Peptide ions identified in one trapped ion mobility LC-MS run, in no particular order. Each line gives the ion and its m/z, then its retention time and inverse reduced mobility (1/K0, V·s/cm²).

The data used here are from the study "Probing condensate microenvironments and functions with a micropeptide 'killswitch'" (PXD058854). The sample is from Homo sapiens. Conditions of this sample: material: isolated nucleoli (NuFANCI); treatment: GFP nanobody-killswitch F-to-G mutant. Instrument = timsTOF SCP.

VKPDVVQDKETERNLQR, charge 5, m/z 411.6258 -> 1/K0 0.759, RT 14.8 min
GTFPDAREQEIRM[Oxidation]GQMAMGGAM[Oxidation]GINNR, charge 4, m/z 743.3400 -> 1/K0 0.967, RT 40.4 min
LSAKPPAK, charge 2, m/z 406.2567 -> 1/K0 0.840, RT 11.4 min
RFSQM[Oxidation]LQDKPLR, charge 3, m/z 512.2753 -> 1/K0 0.824, RT 17.5 min
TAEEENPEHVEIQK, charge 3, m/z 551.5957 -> 1/K0 0.856, RT 17.0 min
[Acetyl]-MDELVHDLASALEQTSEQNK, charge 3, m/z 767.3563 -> 1/K0 0.993, RT 63.8 min
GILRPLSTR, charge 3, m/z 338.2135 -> 1/K0 0.705, RT 23.6 min
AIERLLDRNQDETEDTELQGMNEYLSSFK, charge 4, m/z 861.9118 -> 1/K0 1.027, RT 46.6 min
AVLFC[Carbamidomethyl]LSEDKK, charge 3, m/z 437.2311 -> 1/K0 0.732, RT 32.1 min
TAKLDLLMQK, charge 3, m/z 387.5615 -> 1/K0 0.698, RT 30.8 min
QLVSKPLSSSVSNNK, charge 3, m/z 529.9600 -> 1/K0 0.844, RT 18.3 min
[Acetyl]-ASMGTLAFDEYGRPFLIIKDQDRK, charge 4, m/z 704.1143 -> 1/K0 0.911, RT 51.4 min
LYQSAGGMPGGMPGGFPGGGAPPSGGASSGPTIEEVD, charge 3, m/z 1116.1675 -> 1/K0 1.082, RT 45.8 min
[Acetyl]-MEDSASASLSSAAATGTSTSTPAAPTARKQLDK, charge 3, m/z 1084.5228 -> 1/K0 1.241, RT 31.2 min
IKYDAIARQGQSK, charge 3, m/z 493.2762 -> 1/K0 0.816, RT 15.1 min
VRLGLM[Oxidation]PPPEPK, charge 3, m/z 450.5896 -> 1/K0 0.817, RT 28.4 min
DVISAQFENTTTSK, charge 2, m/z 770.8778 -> 1/K0 1.019, RT 29.8 min
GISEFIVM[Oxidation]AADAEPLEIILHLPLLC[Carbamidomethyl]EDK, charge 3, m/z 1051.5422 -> 1/K0 1.100, RT 64.4 min
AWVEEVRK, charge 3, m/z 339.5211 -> 1/K0 0.654, RT 18.1 min
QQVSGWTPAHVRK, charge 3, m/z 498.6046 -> 1/K0 0.811, RT 16.5 min
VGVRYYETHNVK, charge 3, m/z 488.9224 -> 1/K0 0.778, RT 15.2 min
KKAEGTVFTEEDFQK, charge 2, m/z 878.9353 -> 1/K0 1.092, RT 22.9 min
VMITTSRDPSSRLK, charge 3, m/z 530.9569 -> 1/K0 0.810, RT 18.0 min
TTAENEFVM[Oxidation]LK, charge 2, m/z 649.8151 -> 1/K0 0.948, RT 30.6 min
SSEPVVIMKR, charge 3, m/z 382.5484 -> 1/K0 0.718, RT 20.4 min
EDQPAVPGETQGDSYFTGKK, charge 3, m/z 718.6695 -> 1/K0 0.888, RT 26.9 min
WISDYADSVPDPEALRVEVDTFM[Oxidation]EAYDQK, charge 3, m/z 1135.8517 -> 1/K0 1.152, RT 56.4 min
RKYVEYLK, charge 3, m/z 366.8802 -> 1/K0 0.715, RT 15.7 min
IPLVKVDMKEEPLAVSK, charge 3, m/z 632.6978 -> 1/K0 0.884, RT 37.5 min
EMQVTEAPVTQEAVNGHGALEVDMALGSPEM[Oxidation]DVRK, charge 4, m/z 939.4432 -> 1/K0 1.097, RT 41.9 min
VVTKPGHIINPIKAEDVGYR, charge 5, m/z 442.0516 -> 1/K0 0.820, RT 27.8 min
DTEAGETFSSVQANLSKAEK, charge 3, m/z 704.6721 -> 1/K0 0.954, RT 35.3 min
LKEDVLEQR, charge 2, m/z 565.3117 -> 1/K0 0.904, RT 18.3 min
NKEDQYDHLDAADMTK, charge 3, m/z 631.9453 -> 1/K0 0.863, RT 20.8 min
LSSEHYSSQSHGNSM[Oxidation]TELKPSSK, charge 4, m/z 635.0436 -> 1/K0 0.874, RT 12.3 min
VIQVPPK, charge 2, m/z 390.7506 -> 1/K0 0.776, RT 19.7 min
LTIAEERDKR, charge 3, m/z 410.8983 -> 1/K0 0.714, RT 12.7 min
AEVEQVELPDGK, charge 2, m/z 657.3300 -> 1/K0 0.924, RT 27.0 min
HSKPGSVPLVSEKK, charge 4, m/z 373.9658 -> 1/K0 0.716, RT 13.0 min
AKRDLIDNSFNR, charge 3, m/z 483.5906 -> 1/K0 0.772, RT 19.7 min
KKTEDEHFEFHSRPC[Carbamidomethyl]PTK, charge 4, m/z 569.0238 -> 1/K0 0.816, RT 13.9 min
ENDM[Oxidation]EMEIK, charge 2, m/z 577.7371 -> 1/K0 0.891, RT 16.9 min